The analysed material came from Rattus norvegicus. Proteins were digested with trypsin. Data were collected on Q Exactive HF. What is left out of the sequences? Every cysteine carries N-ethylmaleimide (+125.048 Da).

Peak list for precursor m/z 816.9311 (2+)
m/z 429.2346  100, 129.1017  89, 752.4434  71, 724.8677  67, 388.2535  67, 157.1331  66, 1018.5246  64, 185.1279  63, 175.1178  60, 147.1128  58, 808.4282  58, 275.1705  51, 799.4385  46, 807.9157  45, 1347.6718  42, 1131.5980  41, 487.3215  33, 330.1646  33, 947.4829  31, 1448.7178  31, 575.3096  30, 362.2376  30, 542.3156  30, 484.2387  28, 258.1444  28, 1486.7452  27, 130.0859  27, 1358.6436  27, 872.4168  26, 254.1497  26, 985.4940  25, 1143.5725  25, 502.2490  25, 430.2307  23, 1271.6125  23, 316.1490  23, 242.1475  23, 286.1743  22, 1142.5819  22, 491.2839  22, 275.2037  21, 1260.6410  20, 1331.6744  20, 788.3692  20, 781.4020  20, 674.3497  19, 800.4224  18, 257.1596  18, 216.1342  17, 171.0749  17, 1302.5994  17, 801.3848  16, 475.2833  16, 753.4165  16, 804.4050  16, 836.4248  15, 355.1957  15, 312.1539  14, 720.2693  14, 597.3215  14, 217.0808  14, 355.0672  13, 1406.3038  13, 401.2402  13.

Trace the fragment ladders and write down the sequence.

The uncharged mass of the precursor at m/z 816.9311 (2+) is 1631.848 Da.

y ladder from the C-terminus, baseline water + proton = 19.018:
y1 147.1128: +128.0950 = K
y2 275.2037: +128.0909 = K
y3 362.2376: +87.0339 = S
y4 491.2839: +129.0463 = E
y 947.4829: +456.1990 = residues not identified by this step
y 1018.5246: +71.0417 = A
y 1131.5980: +113.0734 = L/I
y 1260.6410: +129.0430 = E
y 1347.6718: +87.0308 = S
y 1448.7178: +101.0460 = T
From the end of the y ladder to the whole peptide (MH+): 184.14 = a gap, perhaps A + L/I

b-ion ladder, read starting at the N-terminus, from a single proton (1.007):
b2 185.1279: +184.1206 = a gap, perhaps A + L/I
b3 286.1743: +101.0464 = T
b5 502.2490: +216.0747 = a gap, perhaps D + T, or E + S
b 800.4224: +298.1734 = residues not identified by this step
b 1142.5819: +342.1595 = residues not identified by this step
b 1271.6125: +129.0306 = E
b 1358.6436: +87.0311 = S
b 1486.7452: +128.1016 = K
From the last b ion to the whole peptide (MH+, less water): 128.10 = K

The complement of y 947.4829 lies 114.04 from b 800.4224: N

What the steps support is (184.1206 Da)TSELAN(342.1595 Da)ESKK; they leave the rest open. L stands for leucine or isoleucine, which have the same mass.

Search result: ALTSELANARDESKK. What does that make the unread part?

Gap 184.1206 -> AL (184.121)
Gap 342.1595 -> ARD (342.165)
The whole peptide comes to 1631.848 Da, against 1631.848 measured.

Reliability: secure, 99%
Assignments: 129.1017 -> y(1)-H2O+; 724.8677 -> y(13)++; 157.1331 -> a(2)+; 1018.5246 -> y(9)+; 185.1279 -> b(2)+; 147.1128 -> y(1)+; 808.4282 -> p-NH3++; 807.9157 -> p-H2O++; 1347.6718 -> y(12)+; 1131.5980 -> y(10)+; 330.1646 -> internal SEL; 947.4829 -> y(8)+; 1448.7178 -> y(13)+; 362.2376 -> y(3)+; 484.2387 -> b(5)-H2O+; 1486.7452 -> b(14)+; 130.0859 -> y(1)-NH3+; 1358.6436 -> b(13)+; 502.2490 -> b(5)+; 1271.6125 -> b(12)+; 286.1743 -> b(3)+; 1142.5819 -> b(11)+; 491.2839 -> y(4)+; 275.2037 -> y(2)+; 1260.6410 -> y(11)+; 781.4020 -> y(14)++; 674.3497 -> y(12)++; 800.4224 -> b(8)+; 216.1342 -> internal SK; 355.1957 -> b(4)-H2O+; 312.1539 -> internal SEL-H2O; 597.3215 -> b(6)-H2O+; 217.0808 -> internal SE